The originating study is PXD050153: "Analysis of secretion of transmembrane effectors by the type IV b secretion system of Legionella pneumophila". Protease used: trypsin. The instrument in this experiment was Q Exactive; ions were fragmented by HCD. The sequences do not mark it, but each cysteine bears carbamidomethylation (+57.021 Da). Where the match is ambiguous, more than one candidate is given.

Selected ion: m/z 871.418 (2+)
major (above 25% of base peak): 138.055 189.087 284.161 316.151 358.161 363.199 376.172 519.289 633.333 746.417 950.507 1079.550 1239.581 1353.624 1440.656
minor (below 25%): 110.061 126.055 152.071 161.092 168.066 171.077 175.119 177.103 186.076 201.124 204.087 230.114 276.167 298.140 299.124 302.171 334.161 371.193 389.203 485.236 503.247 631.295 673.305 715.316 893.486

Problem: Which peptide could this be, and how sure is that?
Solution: TSISNCEGFINGVSTR - near certain

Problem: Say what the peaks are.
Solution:
a2	161.092
b2-H2O	171.077
y1	175.119
b2	189.087
int SI	201.124
y2	276.167
b3-H2O	284.161
b3	302.171
y3	363.199
b4-H2O	371.193
b4	389.203
b5-H2O	485.236
b5	503.247
y5	519.289
y6	633.333
y7	746.417
y8	893.486
y9	950.507
y10	1079.550
y11	1239.581
y12	1353.624
y13	1440.656

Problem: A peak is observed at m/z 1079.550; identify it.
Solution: What appears at m/z 1079.550 is y10, namely the last 10 residues (EGFINGVSTR), charge 1+.

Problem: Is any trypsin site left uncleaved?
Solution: No missed cleavages.

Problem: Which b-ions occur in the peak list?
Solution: b2, b3, b4 and b5.